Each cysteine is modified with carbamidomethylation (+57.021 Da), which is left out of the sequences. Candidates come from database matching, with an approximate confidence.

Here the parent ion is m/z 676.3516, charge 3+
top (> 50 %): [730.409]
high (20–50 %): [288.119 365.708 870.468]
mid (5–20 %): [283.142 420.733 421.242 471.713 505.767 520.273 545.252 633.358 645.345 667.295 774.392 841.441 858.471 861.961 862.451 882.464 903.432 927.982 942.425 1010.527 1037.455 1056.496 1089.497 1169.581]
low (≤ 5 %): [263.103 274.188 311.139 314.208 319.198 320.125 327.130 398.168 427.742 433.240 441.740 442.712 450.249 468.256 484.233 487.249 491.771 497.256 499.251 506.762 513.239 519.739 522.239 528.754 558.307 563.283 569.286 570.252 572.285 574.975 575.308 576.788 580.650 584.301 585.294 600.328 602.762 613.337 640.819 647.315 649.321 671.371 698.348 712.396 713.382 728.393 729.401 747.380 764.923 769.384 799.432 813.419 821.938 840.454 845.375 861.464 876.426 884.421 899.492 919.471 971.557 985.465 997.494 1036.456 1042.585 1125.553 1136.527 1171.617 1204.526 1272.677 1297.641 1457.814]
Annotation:
- y_3 +TAK, 319.20
- y_4 +N, 433.24
- y_5 +S, 520.27
- y_6 +I, 633.36
- y_7 +P, 730.41
- y_7²⁺, 365.71
- y_8 +Q, 858.47
- y_9 +L, 971.56
- y_10 +A, 1042.59
- y_12 +TE, 1272.68
- y_14²⁺ +GK, 729.40
- y_15²⁺ +A, 764.92
- y_16²⁺ +N, 821.94
- y_17²⁺ +P, 870.47
- y_17³⁺, 580.65
- y_18²⁺ +D, 927.98
- b_3 +TAD, 288.12
- b_6 +PNA, 570.25
- b_10, 985.47
- b_11 +A, 1056.50
- b_11²⁺, 528.75
- b_12 +L, 1169.58
- b_12²⁺, 585.29
- b_13 +Q, 1297.64
- b_13²⁺, 649.32
- y_7-H2O, 712.40
- y_7-NH3, 713.38
- y_8-H2O, 840.45
- y_8-NH3, 841.44
- y_8-H2O²⁺, 420.73
- y_17-H2O²⁺, 861.46
- y_17-NH3²⁺, 861.96
- y_18-NH3²⁺, 919.47
- b_10-H2O²⁺, 484.23
- internal-PNA, 283.14
- internal-DPN, 327.13
- internal-ADPN, 398.17
- internal-PNAGK, 468.26
- internal-PISNTA, 584.30
Interpretation: TADPNAGKTEALQPISNTAK
Estimated probability: 99%
Mods: none
Molecular formula: C85H143N25O32
Calculated mass: 2026.0331 Da
Backbone bonds with an ion: 14 of 19
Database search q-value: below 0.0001
Protein's organism: Myxococcus xanthus
Precursor neutral mass: 2026.033 Da
Residues whose order the peaks leave open: T1-A2, G7-K8, T9-E10, T18-K20

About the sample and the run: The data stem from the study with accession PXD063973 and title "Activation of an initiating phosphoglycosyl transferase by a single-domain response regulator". This one is from Myxococcus xanthus DK 1622. Recorded for this sample: strain: DK1622 background; material: cells. Protease: trypsin. Spectra were recorded on Orbitrap Exploris 480 using HCD fragmentation.